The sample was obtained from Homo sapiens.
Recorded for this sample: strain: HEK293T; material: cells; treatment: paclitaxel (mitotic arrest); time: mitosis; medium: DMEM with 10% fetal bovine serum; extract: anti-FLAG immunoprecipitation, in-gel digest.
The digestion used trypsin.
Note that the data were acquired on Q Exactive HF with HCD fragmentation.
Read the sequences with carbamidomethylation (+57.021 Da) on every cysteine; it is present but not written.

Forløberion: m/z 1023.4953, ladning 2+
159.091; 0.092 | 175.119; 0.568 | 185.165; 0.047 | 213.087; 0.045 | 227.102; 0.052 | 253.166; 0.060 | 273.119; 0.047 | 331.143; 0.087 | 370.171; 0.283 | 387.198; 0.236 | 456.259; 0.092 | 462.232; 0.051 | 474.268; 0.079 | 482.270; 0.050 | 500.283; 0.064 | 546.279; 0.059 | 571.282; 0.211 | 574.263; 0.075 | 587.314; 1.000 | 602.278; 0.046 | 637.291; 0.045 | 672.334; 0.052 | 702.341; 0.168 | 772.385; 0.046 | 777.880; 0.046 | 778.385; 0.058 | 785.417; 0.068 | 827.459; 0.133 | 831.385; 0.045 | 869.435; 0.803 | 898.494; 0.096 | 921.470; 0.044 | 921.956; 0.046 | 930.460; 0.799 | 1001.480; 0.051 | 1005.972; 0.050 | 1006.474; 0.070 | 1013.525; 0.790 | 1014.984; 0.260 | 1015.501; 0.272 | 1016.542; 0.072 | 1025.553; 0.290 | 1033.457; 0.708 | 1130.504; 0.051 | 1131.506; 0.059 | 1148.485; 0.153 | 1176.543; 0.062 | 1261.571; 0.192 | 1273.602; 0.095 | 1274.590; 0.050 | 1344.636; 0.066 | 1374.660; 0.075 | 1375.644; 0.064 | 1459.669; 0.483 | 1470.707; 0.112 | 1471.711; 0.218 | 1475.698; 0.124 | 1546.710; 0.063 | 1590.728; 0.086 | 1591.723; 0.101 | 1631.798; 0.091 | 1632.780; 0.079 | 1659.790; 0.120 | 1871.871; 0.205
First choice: GELRDTILDW[+15.9949]EDSLPDR
Confidence: fairly confident, 90%
Modified residues: oxidation on W10
Formula: C87H136N24O33
Source protein: NAD-dependent protein deacylase sirtuin-6 (SIRT6, Q8N6T7)
Protein positions: 179-195
Protein's organism: Homo sapiens
Neutral mass: 2044.976 Da
Assignments:
| m/z | ion |
|---|---|
| 159.091 | immonium W |
| 175.119 | y1+ |
| 213.087 | int PD |
| 273.119 | y2-NH3+ |
| 370.171 | y3-NH3+ |
| 387.198 | y3+ |
| 456.259 | b4+ |
| 482.270 | y4-H2O+ |
| 500.283 | y4+ |
| 571.282 | b5+ |
| 587.314 | y5+ |
| 672.334 | b6+ |
| 702.341 | y6+ |
| 785.417 | b7+ |
| 831.385 | y7+ |
| 898.494 | b8+ |
| 921.956 | y15-NH3++ |
| 930.460 | y15++ |
| 1013.525 | b9+ |
| 1014.984 | precursor-NH3++ |
| 1033.457 | y8+ |
| 1148.485 | y9+ |
| 1261.571 | y10+ |
| 1344.636 | b11+ |
| 1374.660 | y11+ |
| 1459.669 | b12+ |
| 1475.698 | y12+ |
| 1546.710 | b13+ |
| 1590.728 | y13+ |
| 1591.723 | y13+ isotope |
| 1631.798 | a14+ |
| 1659.790 | b14+ |
| 1871.871 | b16+ |